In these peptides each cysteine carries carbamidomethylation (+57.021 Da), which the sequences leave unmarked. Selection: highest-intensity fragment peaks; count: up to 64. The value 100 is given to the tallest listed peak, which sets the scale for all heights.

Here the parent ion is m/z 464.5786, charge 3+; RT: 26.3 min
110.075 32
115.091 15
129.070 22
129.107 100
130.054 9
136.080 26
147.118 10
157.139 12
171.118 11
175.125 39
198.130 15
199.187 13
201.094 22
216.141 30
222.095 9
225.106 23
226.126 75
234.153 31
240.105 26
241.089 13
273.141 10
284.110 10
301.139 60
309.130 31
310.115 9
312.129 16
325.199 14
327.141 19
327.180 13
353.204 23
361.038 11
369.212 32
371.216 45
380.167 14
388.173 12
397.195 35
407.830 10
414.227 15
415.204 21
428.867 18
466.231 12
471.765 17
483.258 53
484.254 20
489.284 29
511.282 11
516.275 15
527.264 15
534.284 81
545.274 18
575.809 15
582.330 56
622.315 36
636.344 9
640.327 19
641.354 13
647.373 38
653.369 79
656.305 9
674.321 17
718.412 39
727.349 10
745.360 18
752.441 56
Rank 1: QQSAPQVAVNGHR [low, 60%]
What each peak is: 327.18 [y6^2] | 516.28 [y10-NH3^2]

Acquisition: This one is from Homo sapiens. Enzyme: trypsin. Dissociation method: HCD.